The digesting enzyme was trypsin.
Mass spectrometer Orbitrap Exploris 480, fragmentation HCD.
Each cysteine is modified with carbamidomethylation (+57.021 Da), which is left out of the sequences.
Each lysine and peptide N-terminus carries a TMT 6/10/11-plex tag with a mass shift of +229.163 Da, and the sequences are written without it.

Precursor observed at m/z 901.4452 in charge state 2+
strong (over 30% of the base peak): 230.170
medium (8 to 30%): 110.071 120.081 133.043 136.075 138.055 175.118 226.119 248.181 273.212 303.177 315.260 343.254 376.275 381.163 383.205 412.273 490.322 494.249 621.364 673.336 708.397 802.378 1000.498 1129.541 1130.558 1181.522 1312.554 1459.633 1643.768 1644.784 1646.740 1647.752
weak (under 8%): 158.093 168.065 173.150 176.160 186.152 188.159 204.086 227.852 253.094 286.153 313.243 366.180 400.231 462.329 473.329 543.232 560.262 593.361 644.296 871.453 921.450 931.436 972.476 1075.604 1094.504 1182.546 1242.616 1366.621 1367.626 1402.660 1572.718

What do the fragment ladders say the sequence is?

Precursor m/z = 901.4452, charge = 2+, neutral mass = 1800.876 Da.

Beginning at water plus a proton (19.018), read the y ions from the C-terminus:
y1 175.118: +156.100 = R
y2 303.177: +128.059 = Q
y3 400.231: +97.054 = P
y4 560.262: +160.031 = C(+57.02)
y5 673.336: +113.074 = L/I
y6 802.378: +129.042 = E
y7 931.436: +129.058 = E
y8 1094.504: +163.068 = Y
y9 1181.522: +87.018 = S
y10 1312.554: +131.032 = M
y11 1459.633: +147.079 = F
From: last y ion; to: whole peptide (MH+); difference: 342.25 = L/I with the terminal +229.16

b series, read from the N-terminus, beginning at a proton (1.007):
b1 343.254: +342.247 = L/I with the terminal +229.16
b2 490.322: +147.068 = F
b3 621.364: +131.042 = M
b4 708.397: +87.033 = S
b5 871.453: +163.056 = Y
b6 1000.498: +129.045 = E
b7 1129.541: +129.043 = E
b8 1242.616: +113.075 = L/I
b9 1402.660: +160.044 = C(+57.02)
Step from the final b ion to the whole peptide (MH+ - H2O): 381.21 = a gap, not read here

The peptide matched here is IFMSYEEICPQR; its mass is calculated as 1800.874 Da. The ladders do not distinguish L from I.

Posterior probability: 99%
Marked peaks:
intact tag	230.170
b1	343.254
y11	1459.633
a1	315.260
b7	1129.541
y1	175.118
y3-NH3	383.205
immonium F	120.081
y5	673.336
y6	802.378
y9	1181.522
b2	490.322
y10	1312.554
b3	621.364
y2	303.177
b6	1000.498
b4	708.397
immonium Y	136.075
PQ internal	226.119
immonium C(cam)	133.043
y3	400.231
y8	1094.504
y4-NH3	543.232
b8	1242.616
y7	931.436
b5	871.453
a2	462.329
y1-NH3	158.093
y4	560.262
y2-NH3	286.153
b9	1402.660
a3	593.361